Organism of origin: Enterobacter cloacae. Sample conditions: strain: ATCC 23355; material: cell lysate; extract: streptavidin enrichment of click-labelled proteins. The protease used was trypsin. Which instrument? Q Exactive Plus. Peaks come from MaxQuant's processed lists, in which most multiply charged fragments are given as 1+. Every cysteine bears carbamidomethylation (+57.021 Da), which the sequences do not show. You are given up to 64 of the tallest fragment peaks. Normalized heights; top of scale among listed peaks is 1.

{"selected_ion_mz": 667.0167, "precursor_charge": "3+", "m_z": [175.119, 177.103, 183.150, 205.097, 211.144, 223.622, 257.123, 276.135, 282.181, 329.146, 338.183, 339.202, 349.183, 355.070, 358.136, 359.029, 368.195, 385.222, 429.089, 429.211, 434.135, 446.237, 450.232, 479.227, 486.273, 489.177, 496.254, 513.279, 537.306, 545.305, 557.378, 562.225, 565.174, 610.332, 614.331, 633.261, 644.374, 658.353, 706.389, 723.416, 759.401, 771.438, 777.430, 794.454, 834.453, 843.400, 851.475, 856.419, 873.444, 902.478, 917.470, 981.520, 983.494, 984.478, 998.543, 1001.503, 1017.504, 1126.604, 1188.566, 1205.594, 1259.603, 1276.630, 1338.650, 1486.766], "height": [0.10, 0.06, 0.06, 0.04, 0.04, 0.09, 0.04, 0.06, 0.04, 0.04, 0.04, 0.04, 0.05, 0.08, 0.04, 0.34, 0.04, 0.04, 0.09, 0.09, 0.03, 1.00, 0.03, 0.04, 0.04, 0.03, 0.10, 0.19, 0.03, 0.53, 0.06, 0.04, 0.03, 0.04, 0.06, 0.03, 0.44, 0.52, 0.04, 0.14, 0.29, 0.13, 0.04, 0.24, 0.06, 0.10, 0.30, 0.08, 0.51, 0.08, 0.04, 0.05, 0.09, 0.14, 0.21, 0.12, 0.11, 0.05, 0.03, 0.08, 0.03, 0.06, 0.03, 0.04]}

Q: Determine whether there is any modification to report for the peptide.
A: No modifications to list.

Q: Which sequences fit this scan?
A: KQQQPLAGFQNDVVPSSR
Estimated confidence: secure

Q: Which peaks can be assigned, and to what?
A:
ion	m/z
y1	175.119
y3	349.183
y4	446.237
y4++	223.622
y5	545.305
y6	644.374
y7	759.401
y8	873.444
y9	1001.503
y11	1205.594
y12	1276.630
y14	1486.766
b3	385.222
b4	513.279
b5	610.332
b6	723.416
b7	794.454
b8	851.475
b9	998.543
b10	1126.604
y4-NH3	429.211
y8-NH3	856.419
y9-H2O	983.494
y9-NH3	984.478
y11-NH3	1188.566
y12-NH3	1259.603
b3-NH3	368.195
b4-NH3	496.254
b6-NH3	706.389
b7-NH3	777.430
b8-NH3	834.453
b9-NH3	981.520
b12-NH3	1338.650
GF-CO internal	177.103
PL-CO internal	183.150
GF internal	205.097
PL internal	211.144
QQ internal	257.123
FQ internal	276.135
PLA internal	282.181
NDV internal	329.146
QPL internal	339.202
QND internal	358.136
PLAGF internal	486.273
PLAGFQ internal	614.331